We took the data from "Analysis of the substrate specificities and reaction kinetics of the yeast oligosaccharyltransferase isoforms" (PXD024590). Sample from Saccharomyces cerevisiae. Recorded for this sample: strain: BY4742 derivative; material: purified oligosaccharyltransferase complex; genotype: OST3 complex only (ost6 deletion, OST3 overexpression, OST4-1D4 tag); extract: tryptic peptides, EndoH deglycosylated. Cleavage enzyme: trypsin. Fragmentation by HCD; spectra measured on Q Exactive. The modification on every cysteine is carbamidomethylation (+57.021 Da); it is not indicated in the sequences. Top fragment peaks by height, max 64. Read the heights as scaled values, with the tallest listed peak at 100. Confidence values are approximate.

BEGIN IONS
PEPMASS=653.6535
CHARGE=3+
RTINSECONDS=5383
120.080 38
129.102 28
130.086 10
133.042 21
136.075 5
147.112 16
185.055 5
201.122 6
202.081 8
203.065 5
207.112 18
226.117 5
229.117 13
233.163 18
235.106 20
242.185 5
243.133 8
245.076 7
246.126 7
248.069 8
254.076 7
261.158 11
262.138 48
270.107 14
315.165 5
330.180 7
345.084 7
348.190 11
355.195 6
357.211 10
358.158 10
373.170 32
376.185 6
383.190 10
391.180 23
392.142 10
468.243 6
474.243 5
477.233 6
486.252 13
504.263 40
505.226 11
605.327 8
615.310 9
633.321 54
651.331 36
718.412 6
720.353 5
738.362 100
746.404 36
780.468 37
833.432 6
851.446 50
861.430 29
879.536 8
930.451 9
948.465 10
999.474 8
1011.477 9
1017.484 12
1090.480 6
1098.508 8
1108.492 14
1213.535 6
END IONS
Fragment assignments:
147.112  y1 +K
262.138  y2 +D
391.180  y3 +E
504.263  y4 +L
651.331  y5 +F
738.362  y6 +S
851.446  y7 +L
1011.477  y8 +C
1098.508  y9 +S
1213.535  y10 +D
242.185  b2 +KL
357.211  b3 +D
486.252  b4 +E
633.321  b5 +F
746.404  b6 +I
861.430  b7 +D
948.465  b8 +S
1108.492  b9 +C
129.102  y1-H2O
130.086  y1-NH3
373.170  y3-H2O
720.353  y6-H2O
833.432  y7-H2O
468.243  b4-H2O
615.310  b5-H2O
930.451  b8-H2O
1090.480  b9-H2O
605.327  a5
718.412  a6
185.055  internal DS-H2O
201.122  internal LS
203.065  internal DS
207.112  internal SF-CO
229.117  internal LD
233.163  internal FI-CO
235.106  internal SF
243.133  internal LE
245.076  internal DE
248.069  internal SC
261.158  internal FI
330.180  internal LSF-H2O
348.190  internal LSF
358.158  internal LDE
376.185  internal FID
392.142  internal DEF
477.233  internal SFLE
505.226  internal LDEF
120.080  imm(F)
133.042  imm(C(cam))
Hits:
* KLDEFIDSCLSFLEDK, almost certain, 99%
Precursor mass error: +2.2 ppm | Explained intensity: 86% | Bonds covered: 14 of 15 | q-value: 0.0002 | Source protein: V0 assembly protein 1 (VOA1, P53262) | Organism: Saccharomyces cerevisiae | Observed mass: 1957.939 Da